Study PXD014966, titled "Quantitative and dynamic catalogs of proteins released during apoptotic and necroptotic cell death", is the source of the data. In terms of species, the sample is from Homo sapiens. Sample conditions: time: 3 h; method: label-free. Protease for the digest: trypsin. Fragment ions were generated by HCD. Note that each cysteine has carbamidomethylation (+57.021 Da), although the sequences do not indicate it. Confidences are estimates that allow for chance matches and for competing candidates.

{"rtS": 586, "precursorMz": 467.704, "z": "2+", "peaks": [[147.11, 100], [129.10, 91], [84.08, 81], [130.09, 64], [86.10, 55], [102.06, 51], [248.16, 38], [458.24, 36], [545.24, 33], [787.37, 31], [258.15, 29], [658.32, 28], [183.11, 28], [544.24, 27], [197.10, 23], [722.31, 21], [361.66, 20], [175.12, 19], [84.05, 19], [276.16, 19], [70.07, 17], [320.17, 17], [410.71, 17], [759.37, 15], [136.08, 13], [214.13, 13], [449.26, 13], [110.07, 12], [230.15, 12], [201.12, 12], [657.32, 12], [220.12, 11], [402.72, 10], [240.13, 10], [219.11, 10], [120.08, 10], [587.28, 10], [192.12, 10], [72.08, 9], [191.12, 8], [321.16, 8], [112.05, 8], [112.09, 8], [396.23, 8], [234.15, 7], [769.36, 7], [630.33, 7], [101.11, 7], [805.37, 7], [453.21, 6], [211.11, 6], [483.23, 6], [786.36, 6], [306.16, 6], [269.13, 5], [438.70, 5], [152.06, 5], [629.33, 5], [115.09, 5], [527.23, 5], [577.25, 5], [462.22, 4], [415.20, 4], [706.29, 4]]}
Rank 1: EVEDADEK
Estimated probability: 99%
Alternative assignments: -
PTMs: none | Protein: 17S U2 SnRNP complex component HTATSF1 (HTATSF1, O43719) | Residues: 688-695 | Organism: Homo sapiens | Precursor neutral mass: 933.393 Da
Peak identities:
72.08: imm V
84.05: imm E-H2O
84.08: imm K-NH3
101.11: imm K
102.06: a1
129.10: y1-H2O
130.09: y1-NH3
147.11: y1
201.12: a2
211.11: b2-H2O
258.15: y2-H2O
276.16: y2
462.22: y4
544.24: b5
577.25: y5
706.29: y6
805.37: y7